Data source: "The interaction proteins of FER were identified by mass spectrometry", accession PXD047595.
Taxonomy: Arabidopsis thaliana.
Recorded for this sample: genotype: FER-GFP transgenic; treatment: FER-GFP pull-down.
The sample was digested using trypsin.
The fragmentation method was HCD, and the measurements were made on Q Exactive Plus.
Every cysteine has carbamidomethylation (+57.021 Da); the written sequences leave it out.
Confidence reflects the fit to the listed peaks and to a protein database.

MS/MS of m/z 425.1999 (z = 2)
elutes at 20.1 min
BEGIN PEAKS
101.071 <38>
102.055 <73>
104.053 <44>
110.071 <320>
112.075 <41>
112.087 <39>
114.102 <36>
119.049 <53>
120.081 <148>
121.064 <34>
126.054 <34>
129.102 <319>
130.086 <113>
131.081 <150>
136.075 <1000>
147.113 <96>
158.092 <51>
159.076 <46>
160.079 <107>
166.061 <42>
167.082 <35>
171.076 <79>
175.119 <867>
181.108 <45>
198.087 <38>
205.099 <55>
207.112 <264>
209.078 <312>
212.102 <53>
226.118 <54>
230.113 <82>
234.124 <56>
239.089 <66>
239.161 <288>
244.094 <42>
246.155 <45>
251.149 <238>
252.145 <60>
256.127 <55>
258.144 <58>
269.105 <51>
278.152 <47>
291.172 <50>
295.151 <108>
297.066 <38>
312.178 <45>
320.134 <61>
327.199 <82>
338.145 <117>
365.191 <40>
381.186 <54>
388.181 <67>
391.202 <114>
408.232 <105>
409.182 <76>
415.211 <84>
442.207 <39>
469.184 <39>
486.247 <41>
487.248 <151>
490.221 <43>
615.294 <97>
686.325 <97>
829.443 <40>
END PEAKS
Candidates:
- YAEAHMK (confidence 95%)
Modifications: none | Calculated mass: 848.3851 Da | Mass error: +0.2 ppm | Explained intensity: 40% | Bonds covered: 6 of 6 | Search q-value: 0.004 | Cleavage: one end was not made by the enzyme | Order not shown by the fragments: none
Assignments:
| m/z | ion |
|---|---|
| 102.055 | imm(E) |
| 104.053 | imm(M) |
| 110.071 | imm(H) |
| 129.102 | y1-H2O |
| 130.086 | y1-NH3 |
| 136.075 | imm(Y) |
| 147.113 | y1 |
| 207.112 | a2 |
| 278.152 | y2 |
| 320.134 | int. EAH-H2O |
| 338.145 | int. EAH |
| 409.182 | int. AEAH |
| 415.211 | y3 |
| 469.184 | int. EAHM |
| 486.247 | y4 |
| 615.294 | y5 |
| 686.325 | y6 |